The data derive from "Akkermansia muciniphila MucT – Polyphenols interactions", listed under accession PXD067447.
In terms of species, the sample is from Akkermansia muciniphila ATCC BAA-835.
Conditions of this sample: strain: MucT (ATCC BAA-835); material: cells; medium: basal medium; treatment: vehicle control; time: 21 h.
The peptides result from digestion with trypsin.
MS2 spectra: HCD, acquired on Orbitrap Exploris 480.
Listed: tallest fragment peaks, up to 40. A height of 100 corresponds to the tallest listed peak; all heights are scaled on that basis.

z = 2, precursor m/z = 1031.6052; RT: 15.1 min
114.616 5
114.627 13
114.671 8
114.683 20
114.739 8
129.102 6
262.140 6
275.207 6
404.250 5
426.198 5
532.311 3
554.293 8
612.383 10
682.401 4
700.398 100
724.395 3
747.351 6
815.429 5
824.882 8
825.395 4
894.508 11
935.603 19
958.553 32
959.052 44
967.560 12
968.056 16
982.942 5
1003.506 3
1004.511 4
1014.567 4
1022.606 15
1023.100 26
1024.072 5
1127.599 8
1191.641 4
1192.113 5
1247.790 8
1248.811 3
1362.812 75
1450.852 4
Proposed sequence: LAAVTRPLLPSKDPAQEKK, 90%
Mods: none
Precursor error: +0.6 ppm
Explained intensity: 72%
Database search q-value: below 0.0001
Protein match: Uncharacterized protein (Amuc_0464, B2UNJ0)
Position in protein: 170-188
Neutral mass: 2061.196 Da
Order not shown by the fragments: L1-R6, P7-L9, P10-K12, P14-A15
Ion assignments: 129.102 y1-H2O, 275.207 y2, 404.250 y3, 426.198 int(PAQE), 532.311 y4, 554.293 int(PAQEK), 612.383 b6, 700.398 y6, 815.429 y7, 894.508 b17++, 935.603 b9, 958.553 b18++, 959.052 b18++ M+1, 1022.606 precursor-H2O++, 1023.100 precursor-NH3++, 1127.599 y10, 1247.790 b12, 1362.812 b13